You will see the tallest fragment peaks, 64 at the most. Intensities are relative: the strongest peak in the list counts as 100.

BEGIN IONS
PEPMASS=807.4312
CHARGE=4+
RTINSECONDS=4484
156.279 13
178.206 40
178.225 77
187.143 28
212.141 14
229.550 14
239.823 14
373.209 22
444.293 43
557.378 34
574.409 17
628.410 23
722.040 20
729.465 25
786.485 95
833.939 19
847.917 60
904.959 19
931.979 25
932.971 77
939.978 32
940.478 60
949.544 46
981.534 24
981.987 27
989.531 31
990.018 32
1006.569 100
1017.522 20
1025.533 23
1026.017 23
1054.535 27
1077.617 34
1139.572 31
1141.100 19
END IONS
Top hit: VAPSGGK(gg)VTVLTHC(cam)NTGALATAGYGTALGVIR (confidence 0.90)
Modifications: a diglycine remnant of ubiquitin on K7 and carbamidomethylation on C14
Monoisotopic mass: 3225.6928 Da
Mass error: +0.9 ppm
Intensity explained: 45%
Bond coverage: 10 of 31
Protein match: Methylthioribose-1-phosphate isomerase (MRI1, Q9BV20)
Position in protein: 155-186
Neutral mass: 3225.696 Da
Order not shown by the fragments: V1-A18, A20-T21, G29-R32
Ions assigned: [(444.293, "y4"), (557.378, "y5"), (628.410, "y6"), (729.465, "y7"), (786.485, "y8"), (932.971, "b18^2+"), (949.544, "y9"), (989.531, "b19^2+"), (1006.569, "y10"), (1077.617, "y11"), (1139.572, "b23^2+")]

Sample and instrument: The origin of the sample is Homo sapiens. Sample conditions: strain: HEK293T; material: cells; genotype: mysterin RING finger and RZ finger mutant (H4014N/H4509A) overexpression; extract: K-ε-GG ubiquitin remnant peptide enrichment. Digestion of the proteins employed trypsin. Recorded with HCD fragmentation (instrument: Orbitrap Fusion Lumos).